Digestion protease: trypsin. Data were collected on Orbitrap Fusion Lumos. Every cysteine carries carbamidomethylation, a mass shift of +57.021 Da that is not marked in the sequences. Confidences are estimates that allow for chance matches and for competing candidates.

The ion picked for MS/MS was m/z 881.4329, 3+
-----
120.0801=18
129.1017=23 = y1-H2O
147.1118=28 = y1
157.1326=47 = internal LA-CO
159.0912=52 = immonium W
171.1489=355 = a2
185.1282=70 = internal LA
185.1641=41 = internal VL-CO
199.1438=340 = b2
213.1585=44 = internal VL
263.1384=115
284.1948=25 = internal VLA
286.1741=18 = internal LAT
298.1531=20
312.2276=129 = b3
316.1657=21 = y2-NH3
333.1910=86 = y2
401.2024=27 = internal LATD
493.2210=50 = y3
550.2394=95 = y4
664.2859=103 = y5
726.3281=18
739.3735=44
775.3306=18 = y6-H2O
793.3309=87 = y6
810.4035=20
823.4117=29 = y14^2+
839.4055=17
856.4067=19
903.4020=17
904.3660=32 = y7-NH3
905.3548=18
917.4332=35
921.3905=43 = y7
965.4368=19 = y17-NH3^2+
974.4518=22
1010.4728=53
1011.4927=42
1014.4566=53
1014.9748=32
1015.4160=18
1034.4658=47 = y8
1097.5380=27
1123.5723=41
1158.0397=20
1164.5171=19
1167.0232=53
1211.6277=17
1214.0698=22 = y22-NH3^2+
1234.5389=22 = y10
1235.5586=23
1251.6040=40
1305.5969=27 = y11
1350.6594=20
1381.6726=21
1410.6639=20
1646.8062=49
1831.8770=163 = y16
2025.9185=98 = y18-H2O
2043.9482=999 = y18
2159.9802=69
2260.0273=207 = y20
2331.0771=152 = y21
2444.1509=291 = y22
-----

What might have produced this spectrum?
{"VVLATDPDADRLAAAELQENGCWK": "99%"}